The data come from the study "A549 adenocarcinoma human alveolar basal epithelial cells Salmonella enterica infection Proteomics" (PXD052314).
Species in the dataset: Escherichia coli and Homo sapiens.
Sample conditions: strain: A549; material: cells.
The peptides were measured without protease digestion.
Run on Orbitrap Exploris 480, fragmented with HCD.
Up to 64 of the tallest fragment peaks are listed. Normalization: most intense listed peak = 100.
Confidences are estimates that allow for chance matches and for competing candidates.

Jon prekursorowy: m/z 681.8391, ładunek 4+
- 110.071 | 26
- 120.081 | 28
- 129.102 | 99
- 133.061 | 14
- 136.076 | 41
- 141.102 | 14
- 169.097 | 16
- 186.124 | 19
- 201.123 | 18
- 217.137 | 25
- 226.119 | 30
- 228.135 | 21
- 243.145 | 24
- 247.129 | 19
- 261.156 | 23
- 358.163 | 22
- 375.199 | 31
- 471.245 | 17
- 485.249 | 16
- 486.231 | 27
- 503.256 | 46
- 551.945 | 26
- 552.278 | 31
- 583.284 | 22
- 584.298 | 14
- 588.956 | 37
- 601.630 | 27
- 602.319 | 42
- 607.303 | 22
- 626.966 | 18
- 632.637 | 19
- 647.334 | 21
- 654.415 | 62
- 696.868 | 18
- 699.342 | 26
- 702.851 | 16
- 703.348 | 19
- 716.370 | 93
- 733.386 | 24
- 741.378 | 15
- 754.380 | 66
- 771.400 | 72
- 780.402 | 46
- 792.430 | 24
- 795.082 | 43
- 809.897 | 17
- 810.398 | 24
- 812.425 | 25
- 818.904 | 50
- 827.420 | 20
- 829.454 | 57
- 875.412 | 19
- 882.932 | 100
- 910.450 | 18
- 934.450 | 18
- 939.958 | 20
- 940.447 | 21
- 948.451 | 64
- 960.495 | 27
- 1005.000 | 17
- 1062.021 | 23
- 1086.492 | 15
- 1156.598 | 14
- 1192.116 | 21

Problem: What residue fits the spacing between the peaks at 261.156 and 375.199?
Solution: Measured gap 114.043 versus residue mass 114.043: a match to asparagine (N).

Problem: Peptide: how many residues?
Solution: It has 23 residues.

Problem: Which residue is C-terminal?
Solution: N, that is, asparagine.

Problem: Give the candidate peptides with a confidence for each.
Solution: AVFRGRMSMKEVDEQMLNVQNKN, probability 0.99

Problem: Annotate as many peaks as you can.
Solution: 120.081: imm. F; 133.061: y1; 228.135: int LN; 243.145: y2-18; 261.156: y2; 375.199: y3; 485.249: y4-18; 486.231: y4-17; 503.256: y4; 588.956: b15^3; 632.637: b16^3; 647.334: b11^2; 696.868: b12^2; 699.342: y6-17; 716.370: y6; 754.380: b13^2; 809.897: b14-18^2; 810.398: b14-18^2 M+1; 812.425: y7-17; 818.904: b14^2; 829.454: y7; 882.932: b15^2; 948.451: b16^2; 960.495: y8; 1005.000: b17^2; 1062.021: b18^2

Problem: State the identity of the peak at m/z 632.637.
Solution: Ion b16^3 is the peak at m/z 632.637: the first 16 residues (AVFRGRMSMKEVDEQM), charge 3+.

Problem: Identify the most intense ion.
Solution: m/z 882.932 is due to b15^2, that is, the first 15 residues (AVFRGRMSMKEVDEQ), charge 2+.